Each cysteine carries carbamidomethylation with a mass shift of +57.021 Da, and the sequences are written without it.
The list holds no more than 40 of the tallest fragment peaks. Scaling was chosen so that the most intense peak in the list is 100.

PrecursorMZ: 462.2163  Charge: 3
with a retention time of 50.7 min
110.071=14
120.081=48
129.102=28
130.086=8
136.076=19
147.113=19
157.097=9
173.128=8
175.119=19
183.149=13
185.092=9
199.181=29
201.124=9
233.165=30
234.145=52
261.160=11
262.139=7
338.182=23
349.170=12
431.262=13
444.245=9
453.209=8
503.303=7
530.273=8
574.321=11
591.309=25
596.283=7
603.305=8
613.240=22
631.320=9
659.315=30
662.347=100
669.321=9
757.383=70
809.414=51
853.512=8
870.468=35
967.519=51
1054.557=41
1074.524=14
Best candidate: FRPEELCDYR
Match confidence: 99%
Mass error: +2.1 ppm | Matched intensity: 21% | Cleavages seen: 6 of 9 | Order not shown by the fragments: F1-E4
Matched peaks: F immonium at 120.08; Y immonium at 136.08; y1 at 175.12; y2 at 338.18; y3 at 453.21; b4 at 530.27; y4 at 613.24; a5 at 631.32; b5 at 659.32

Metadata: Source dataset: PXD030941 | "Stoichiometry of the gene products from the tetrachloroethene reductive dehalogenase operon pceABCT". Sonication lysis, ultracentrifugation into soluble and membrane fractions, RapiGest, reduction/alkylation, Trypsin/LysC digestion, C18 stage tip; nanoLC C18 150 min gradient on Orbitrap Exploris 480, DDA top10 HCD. Digestion of the proteins employed trypsin. Data acquired on Orbitrap Exploris 480.